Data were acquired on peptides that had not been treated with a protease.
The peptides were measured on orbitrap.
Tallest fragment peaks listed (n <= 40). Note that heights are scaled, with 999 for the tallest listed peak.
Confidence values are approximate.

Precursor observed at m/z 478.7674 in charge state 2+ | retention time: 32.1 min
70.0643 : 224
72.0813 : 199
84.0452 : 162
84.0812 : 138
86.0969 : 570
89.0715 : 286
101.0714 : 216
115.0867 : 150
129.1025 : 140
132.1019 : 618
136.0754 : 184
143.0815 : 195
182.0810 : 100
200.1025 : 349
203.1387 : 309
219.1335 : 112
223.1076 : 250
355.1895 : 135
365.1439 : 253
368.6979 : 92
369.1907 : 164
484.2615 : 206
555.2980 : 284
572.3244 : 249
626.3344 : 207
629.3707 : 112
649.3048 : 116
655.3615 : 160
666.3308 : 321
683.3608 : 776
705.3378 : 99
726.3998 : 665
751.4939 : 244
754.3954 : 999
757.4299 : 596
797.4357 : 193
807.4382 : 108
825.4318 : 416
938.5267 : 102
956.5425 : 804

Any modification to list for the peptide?
No, none to report.

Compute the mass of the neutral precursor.
The calculation (m/z − 1.00728) × 2 returns 955.520 Da.

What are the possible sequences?
#1 AQQRAQAAL - 99%

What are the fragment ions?
84.0452 (Q-NH3 immonium), 86.0969 (L/I immonium), 101.0714 (Q immonium), 115.0867 (int(AA-CO)), 132.1019 (y(1)), 143.0815 (int(AA)), 200.1025 (b(2)), 203.1387 (y(2)), 368.6979 (b(7)-H2O^2), 369.1907 (b(7)-NH3^2), 484.2615 (b(4)), 555.2980 (b(5)), 629.3707 (y(6)), 655.3615 (a(6)), 666.3308 (b(6)-NH3), 683.3608 (b(6)), 726.3998 (a(7)), 754.3954 (b(7)), 757.4299 (y(7)), 797.4357 (a(8)), 825.4318 (b(8))

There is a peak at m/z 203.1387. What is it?
The annotation at m/z 203.1387 is y(2), which stands for the last 2 residues (AL), charge 1+.

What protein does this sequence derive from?
Laminin subunit beta-2 (LAMB2, P55268), residues 1487 to 1495.

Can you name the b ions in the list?
b2, b4, b5, b6, b7 and b8.